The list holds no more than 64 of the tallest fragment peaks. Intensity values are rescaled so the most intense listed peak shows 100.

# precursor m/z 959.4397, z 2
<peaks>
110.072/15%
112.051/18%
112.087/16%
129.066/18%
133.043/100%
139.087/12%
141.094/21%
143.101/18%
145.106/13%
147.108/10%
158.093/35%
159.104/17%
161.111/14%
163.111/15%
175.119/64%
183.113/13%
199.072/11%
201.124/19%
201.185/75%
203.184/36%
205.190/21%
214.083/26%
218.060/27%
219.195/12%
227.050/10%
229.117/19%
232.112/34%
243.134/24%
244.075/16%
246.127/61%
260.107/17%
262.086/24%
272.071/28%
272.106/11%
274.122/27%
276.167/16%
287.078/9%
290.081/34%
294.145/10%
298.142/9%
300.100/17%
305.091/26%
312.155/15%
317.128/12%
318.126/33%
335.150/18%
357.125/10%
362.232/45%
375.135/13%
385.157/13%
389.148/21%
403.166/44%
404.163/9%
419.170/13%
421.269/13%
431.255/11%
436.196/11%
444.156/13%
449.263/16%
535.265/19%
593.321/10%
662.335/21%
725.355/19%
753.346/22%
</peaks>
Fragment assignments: R-NH3 immonium 112.087, C(cam) immonium 133.043, y1-NH3 158.093, y1 175.119, internal-SGC(+57.02)-H2O 287.078, internal-SGC(+57.02) 305.091, internal-GC(+57.02)V 317.128, y2-NH3 318.126, y2 335.150, b1 362.232, internal-EC(+57.02)L-H2O 385.157, internal-C(+57.02)VE 389.148, internal-EC(+57.02)L 403.166, internal-SGC(+57.02)V 404.163, y3-NH3 419.170, a2 421.269, b2-H2O 431.255, y3 436.196, b2 449.263, y4 535.265, b4 593.321, a5 725.355, b5 753.346
Match: (+304.21)-GSSGC(+57.02)VEC(+57.02)LEVTC(+57.02)R
Probability correct: 0.99
PTMs: an iTRAQ 8-plex tag on the N-terminus, carbamidomethylation on C5, carbamidomethylation on C8 and carbamidomethylation on C13; Formula: C68[13C]7H128N23[15N]O28S3; Theoretical neutral mass: 1916.8697 Da; Explained intensity: 41%; Bonds covered: 8 of 13; Observed mass: 1916.865 Da; Order not shown by the fragments: S3-G4, V6-E10

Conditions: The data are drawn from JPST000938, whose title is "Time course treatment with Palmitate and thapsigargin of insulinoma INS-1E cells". The sample analysed here came from Rattus rattus. Sample details: material: INS-1E insulinoma cells; strain: INS-1E. Proteins were subjected to digestion with trypsin. Acquired on LTQ Orbitrap Velos with HCD.